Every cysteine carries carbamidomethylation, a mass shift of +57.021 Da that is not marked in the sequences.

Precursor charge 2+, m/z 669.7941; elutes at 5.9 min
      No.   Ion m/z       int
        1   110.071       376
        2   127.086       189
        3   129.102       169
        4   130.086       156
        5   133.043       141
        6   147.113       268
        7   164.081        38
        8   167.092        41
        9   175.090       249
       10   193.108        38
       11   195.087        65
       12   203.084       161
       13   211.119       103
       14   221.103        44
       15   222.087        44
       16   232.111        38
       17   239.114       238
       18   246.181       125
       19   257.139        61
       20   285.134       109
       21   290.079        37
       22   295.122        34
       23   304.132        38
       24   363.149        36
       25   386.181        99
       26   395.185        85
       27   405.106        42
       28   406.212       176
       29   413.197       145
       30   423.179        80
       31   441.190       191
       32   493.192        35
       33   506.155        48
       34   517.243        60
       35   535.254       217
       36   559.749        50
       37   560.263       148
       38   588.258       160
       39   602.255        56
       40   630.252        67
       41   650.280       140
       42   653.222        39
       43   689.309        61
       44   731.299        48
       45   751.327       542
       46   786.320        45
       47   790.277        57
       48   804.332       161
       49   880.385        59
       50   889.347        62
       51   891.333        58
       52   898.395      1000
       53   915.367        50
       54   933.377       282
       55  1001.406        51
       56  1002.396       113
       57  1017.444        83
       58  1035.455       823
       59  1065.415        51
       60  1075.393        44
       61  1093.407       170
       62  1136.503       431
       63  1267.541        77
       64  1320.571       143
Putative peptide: AMTHFTDECVK
How sure: very high
PTMs: only the fixed ones; Elemental formula: C56H87N15O19S2; Theoretical neutral mass: 1337.5744 Da; Matched intensity: 86%; Bond coverage: 10 of 10; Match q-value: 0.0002; Precursor neutral mass: 1337.574 Da; Residues whose order the peaks leave open: none
Peak identities:
- 110.071: H immonium
- 129.102: y1-H2O
- 130.086: y1-NH3
- 133.043: C(cam) immonium
- 147.113: y1
- 175.090: a2
- 203.084: b2
- 211.119: internal TH-CO
- 221.103: internal TH-H2O
- 239.114: internal TH
- 246.181: y2
- 257.139: internal HF-CO
- 285.134: internal HF
- 290.079: internal EC
- 304.132: b3
- 386.181: internal THF
- 405.106: internal DEC
- 406.212: y3
- 413.197: a4
- 423.179: b4-H2O
- 441.190: b4
- 493.192: internal FTDE
- 506.155: internal TDEC
- 517.243: y4-H2O
- 535.254: y4
- 559.749: y9-H2O^2
- 560.263: a5
- 588.258: b5
- 650.280: y5
- 689.309: b6
- 751.327: y6
- 786.320: b7-H2O
- 804.332: b7
- 880.385: y7-H2O
- 898.395: y7
- 915.367: b8-H2O
- 933.377: b8
- 1017.444: y8-H2O
- 1035.455: y8
- 1065.415: a9
- 1075.393: b9-H2O
- 1093.407: b9
- 1136.503: y9
- 1267.541: y10

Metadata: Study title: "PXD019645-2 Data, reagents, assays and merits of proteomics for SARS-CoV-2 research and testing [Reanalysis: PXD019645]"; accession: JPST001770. The study provides deep-scale proteomes of cell lines used in SARS-CoV-2 research (Calu-3, Caco-2, ACE2-transfected A549 and Vero E6) and follows proteome changes in Vero E6 cells on viral infection. It also builds spectral libraries for DIA and PRM assays of SARS-CoV-2 proteins. The protein sample was treated with trypsin for digestion. Instrument = Orbitrap Fusion Lumos.